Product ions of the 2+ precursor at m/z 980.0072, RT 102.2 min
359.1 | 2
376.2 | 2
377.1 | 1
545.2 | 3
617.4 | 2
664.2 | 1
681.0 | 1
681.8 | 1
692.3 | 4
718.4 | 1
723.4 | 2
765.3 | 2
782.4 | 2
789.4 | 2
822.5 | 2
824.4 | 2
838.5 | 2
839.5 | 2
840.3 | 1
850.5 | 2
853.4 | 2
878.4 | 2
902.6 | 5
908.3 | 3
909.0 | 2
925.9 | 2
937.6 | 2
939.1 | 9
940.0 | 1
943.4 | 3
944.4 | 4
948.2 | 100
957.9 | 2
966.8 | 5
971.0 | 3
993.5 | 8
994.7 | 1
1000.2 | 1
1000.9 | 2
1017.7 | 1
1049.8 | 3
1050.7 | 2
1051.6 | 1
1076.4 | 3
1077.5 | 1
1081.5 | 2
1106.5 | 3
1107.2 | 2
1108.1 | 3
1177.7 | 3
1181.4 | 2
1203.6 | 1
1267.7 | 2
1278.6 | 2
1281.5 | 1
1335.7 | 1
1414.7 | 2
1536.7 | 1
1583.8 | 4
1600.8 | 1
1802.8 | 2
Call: [TMT6plex]-EWFWDLATGTM[Oxidation]K[TMT6plex], 99%
Mods: a TMT 6/10/11-plex tag on the N-terminus, oxidation on M11 and a TMT 6/10/11-plex tag on K12; Calculated monoisotopic mass: 1958.0014 Da; Error: -0.8 ppm; Share of listed intensity explained: 15%; Backbone bonds with an ion: 6 of 11; Protein: Hemopexin (HPX, P02790); Location: 167-178; Taxon: Homo sapiens; Neutral mass: 1958.000 Da
Peak identities: y6+ 853.4, y7+ 966.8, b2+ 545.2, b3+ 692.3, b4+ 878.4, b5+ 993.5, b6+ 1106.5, b7+ 1177.7, y5-NH3+ 765.3, p-H2O++ 971.0

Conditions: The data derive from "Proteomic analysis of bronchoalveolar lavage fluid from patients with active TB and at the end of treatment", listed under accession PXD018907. Source organism: Homo sapiens. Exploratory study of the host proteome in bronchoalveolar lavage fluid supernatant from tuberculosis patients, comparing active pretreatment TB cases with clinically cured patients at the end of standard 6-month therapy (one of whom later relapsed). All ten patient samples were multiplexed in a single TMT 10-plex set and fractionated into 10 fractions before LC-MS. BALF supernatant filtered, concentrated, albumin/IgG depleted, acetone precipitated, FASP trypsin digestion, TMT 10-plex labelling, pooled, C18 StageTip high-pH fractionation (10 fractions); nanoLC C18, Orbitrap Fusion Lumos, positive DDA SPS-MS3. Conditions of this sample: material: bronchoalveolar lavage fluid supernatant; mixed groups: active TB pretreatment and end of treatment in one TMT set; extract: albumin and IgG depleted, C18 StageTip fractionated peptides; fraction: fraction 6. Cleavage enzyme: trypsin. MS2 spectra: CID, acquired on Orbitrap Fusion Lumos. Fragment m/z values are accurate only to about 0.5.